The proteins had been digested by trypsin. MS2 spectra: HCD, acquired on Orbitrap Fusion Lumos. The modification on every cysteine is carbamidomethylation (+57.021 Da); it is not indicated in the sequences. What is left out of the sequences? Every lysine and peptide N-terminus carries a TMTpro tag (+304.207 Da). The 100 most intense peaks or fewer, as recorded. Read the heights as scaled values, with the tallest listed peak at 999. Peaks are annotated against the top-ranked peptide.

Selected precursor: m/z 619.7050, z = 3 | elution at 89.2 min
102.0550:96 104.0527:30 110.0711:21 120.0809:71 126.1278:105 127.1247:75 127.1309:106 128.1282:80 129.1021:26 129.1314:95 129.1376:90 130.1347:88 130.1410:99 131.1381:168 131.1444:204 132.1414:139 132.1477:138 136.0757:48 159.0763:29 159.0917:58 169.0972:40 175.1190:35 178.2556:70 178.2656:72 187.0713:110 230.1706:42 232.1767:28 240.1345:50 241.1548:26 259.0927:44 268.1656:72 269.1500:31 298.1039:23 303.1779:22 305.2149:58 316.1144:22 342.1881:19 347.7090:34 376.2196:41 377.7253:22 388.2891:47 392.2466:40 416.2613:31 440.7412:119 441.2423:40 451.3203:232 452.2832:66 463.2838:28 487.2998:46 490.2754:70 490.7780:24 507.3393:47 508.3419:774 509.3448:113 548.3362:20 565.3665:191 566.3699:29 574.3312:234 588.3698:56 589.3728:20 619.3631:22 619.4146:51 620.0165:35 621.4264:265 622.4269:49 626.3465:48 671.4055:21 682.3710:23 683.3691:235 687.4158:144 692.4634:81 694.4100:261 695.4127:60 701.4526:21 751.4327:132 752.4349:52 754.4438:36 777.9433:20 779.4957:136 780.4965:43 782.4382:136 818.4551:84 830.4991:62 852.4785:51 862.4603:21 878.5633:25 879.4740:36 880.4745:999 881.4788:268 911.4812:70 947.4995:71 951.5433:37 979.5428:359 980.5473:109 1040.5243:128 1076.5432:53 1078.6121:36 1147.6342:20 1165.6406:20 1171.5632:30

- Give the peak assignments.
  - imm(E), 102.06
- imm(F), 120.08
- reporter, 126.13
- reporter, 127.12
- reporter, 127.13
- reporter, 128.13
- reporter, 129.13
- reporter, 129.14
- reporter, 130.13
- reporter, 130.14
- reporter, 131.14
- reporter, 131.14
- reporter, 132.14
- reporter, 132.15
- internal SA, 159.08
- internal EG, 187.07
- internal EGE-H2O, 298.10
- whole tag, 305.21
- internal EGE, 316.11
- y1, 451.32
- b1, 452.28
- y2, 508.34
- y2 13C, 509.34
- b2, 565.37
- b2 13C, 566.37
- y3, 621.43
- y3 13C, 622.43
- y4, 692.46
- b3, 694.41
- b3 13C, 695.41
- b4, 751.43
- b4 13C, 752.43
- y5, 779.50
- y5 13C, 780.50
- a5, 852.48
- b5-H2O, 862.46
- y6, 878.56
- b5, 880.47
- b5 13C, 881.48
- a6, 951.54
- b6, 979.54
- b6 13C, 980.55
- b7, 1078.61
- b8-H2O, 1147.63
- b8, 1165.64

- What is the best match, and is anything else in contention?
  FIEGEVVSALGK
Confidence: 0.99
Probably mixed in: TGYGVEEMISALQR (3+), giving y1 175.12, y2 303.18, y3 416.26, b2 463.28, y4 487.30, y5 574.33, b3 626.35, b4 683.37, y6 687.42, b5 782.44, y7 818.46, b6 911.48, y8 947.50, b7 1040.52, y9 1076.54, b8 1171.56